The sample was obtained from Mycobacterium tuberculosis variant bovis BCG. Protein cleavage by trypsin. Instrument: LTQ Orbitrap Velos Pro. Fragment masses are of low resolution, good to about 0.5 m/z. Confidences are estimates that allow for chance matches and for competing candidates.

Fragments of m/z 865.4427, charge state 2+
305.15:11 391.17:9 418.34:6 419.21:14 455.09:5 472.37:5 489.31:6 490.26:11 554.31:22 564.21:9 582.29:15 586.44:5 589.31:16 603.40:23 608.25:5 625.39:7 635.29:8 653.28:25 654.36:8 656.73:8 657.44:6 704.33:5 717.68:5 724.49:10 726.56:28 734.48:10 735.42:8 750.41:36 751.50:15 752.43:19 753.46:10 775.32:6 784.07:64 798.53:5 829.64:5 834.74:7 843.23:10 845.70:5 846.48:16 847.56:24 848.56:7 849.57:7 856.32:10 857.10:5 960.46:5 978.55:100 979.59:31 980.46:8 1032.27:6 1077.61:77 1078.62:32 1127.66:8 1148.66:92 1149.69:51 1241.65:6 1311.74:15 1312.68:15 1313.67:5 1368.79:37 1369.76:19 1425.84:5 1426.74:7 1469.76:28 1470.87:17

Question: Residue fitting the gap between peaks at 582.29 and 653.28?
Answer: For a gap of 70.99, the match is alanine (A), with residue mass 71.04.

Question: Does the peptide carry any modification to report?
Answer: No, nothing to report.

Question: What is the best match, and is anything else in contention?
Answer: YPTGYAVDLFNALSAK, almost certain, 99%

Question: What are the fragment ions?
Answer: y3+ 305.15 | a4+ 391.17 | y4+ 418.34 | b4+ 419.21 | y5-NH3+ 472.37 | y5+ 489.31 | y9++ 490.26 | a5+ 554.31 | b5-H2O+ 564.21 | b5+ 582.29 | y6-NH3+ 586.44 | y6+ 603.40 | a6+ 625.39 | b6-H2O+ 635.29 | b6+ 653.28 | b6+ iso1 654.36 | y12++ 656.73 | a7+ 724.49 | y14-H2O++ 726.56 | b7-H2O+ 734.48 | y7+ 750.41 | y7+ iso1 751.50 | b7+ 752.43 | b7+ iso1 753.46 | y15++ 784.07 | y8-NH3+ 846.48 | p-H2O++ 856.32 | y9-H2O+ 960.46 | y9+ 978.55 | y9+ iso1 979.59 | y10+ 1077.61 | y10+ iso1 1078.62 | b10+ 1127.66 | y11+ 1148.66 | y11+ iso1 1149.69 | b11+ 1241.65 | y12+ 1311.74 | b12+ 1312.68 | b12+ iso1 1313.67 | y13+ 1368.79 | y13+ iso1 1369.76 | b13+ 1425.84 | y14+ 1469.76 | y14+ iso1 1470.87